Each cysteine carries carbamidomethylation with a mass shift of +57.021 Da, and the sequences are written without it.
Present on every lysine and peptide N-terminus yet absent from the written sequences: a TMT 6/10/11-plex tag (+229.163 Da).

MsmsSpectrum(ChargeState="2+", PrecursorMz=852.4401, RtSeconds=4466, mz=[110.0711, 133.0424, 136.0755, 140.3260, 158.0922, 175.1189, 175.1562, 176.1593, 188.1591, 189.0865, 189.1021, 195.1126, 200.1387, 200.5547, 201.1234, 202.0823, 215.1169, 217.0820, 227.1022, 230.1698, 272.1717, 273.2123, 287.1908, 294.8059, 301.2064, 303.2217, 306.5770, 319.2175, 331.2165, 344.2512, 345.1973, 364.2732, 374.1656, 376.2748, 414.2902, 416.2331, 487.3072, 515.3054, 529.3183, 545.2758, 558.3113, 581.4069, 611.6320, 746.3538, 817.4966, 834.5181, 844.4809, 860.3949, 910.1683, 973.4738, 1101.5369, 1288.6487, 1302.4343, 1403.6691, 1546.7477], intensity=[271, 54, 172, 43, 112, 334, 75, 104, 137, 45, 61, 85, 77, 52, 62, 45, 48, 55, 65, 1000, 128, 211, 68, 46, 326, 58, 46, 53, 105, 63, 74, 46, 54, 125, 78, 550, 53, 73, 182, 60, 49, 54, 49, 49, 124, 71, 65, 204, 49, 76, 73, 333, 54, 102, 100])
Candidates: {"AN[Deamidated]ENSNIQVLSER": 0.99}
Mods: deamidation on N2 | Chemical formula: C67[13C]4H119N20[15N]O27 | Calculated mass: 1702.8689 Da | Bonds covered: 8 of 12 | From protein: Pre-mRNA 3'-end-processing factor FIP1 (FIP1L1, Q6UN15) | Organism: Homo sapiens | Precursor neutral mass: 1702.866 Da | Stretches of unproven order: N4-S5, V9-E12
What each peak is: y1-NH3 158.0922 | y1 175.1189 | tag ion 230.1698 | a1 273.2123 | b1 301.2064 | y3-NH3 374.1656 | b2 416.2331 | b3 545.2758 | b5 746.3538 | y7 844.4809 | b6 860.3949 | b7 973.4738 | b8 1101.5369 | y11 1288.6487 | y12 1403.6691

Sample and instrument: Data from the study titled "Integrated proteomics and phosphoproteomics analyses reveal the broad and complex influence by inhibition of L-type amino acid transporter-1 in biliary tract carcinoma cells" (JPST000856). The sample analysed here came from Homo sapiens. Sample details: strain: KKU-100; material: biliary tract cancer cells; extract: whole proteome. The enzyme used for digestion was trypsin. Recorded on Q Exactive.